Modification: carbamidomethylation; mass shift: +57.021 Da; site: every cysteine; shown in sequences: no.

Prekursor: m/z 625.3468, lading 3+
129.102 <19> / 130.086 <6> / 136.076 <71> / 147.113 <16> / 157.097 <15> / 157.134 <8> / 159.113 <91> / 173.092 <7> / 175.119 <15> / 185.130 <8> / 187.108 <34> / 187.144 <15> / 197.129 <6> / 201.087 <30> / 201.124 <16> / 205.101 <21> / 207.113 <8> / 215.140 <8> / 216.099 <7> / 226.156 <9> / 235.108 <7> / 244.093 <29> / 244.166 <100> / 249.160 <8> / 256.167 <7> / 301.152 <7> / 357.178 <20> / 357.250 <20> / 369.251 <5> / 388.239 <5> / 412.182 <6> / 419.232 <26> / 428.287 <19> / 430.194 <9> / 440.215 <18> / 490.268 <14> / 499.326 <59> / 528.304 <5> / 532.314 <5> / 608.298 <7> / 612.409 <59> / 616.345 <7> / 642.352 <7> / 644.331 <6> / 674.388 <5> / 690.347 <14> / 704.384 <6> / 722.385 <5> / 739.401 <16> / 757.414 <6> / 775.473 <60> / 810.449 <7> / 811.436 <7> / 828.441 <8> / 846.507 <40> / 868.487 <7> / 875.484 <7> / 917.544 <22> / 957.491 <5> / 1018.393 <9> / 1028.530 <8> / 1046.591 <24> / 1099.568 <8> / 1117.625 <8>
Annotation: 147.113 (y1 +K) | 244.166 (y2 +P) | 357.250 (y3 +L) | 428.287 (y4 +A) | 499.326 (y5 +A) | 612.409 (y6 +L) | 775.473 (y7 +Y) | 388.239 (y7++) | 846.507 (y8 +A) | 917.544 (y9 +A) | 1046.591 (y10 +E) | 1117.625 (y11 +A) | 187.108 (b2 +SV) | 301.152 (b3 +N) | 430.194 (b4 +E) | 644.331 (b6 +LT) | 757.414 (b7 +L) | 828.441 (b8 +A) | 957.491 (b9 +E) | 1028.530 (b10 +A) | 1099.568 (b11 +A) | 129.102 (y1-H2O) | 130.086 (y1-NH3) | 226.156 (y2-H2O) | 412.182 (b4-H2O) | 739.401 (b7-H2O) | 159.113 (a2) | 157.134 (int. LA-CO) | 173.092 (int. AE-CO) | 185.130 (int. LA) | 187.144 (int. LT-CO) | 197.129 (int. LT-H2O) | 201.087 (int. AE) | 207.113 (int. AY-CO) | 215.140 (int. LT) | 216.099 (int. NE-CO) | 235.108 (int. AY) | 244.093 (int. NE) | 256.167 (int. LAA) | 357.178 (int. NEL) | 369.251 (int. LAAL) | 419.232 (int. AAYL) | 136.076 (Imm-Y)
Proposed peptide: SVNELTLAEAAYLAALPK
Probability correct: 0.99
Modifications: none
Formula: C85H140N20O27
Intensity explained: 82%
Cleavages seen: 15 of 17

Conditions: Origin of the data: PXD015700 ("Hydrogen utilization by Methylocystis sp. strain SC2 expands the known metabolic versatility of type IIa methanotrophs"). The origin of the sample is Methylocystis hydrogenophila. The sample: strain: SC2; material: cells. The proteins were cleaved with trypsin. Source instrument: Q Exactive.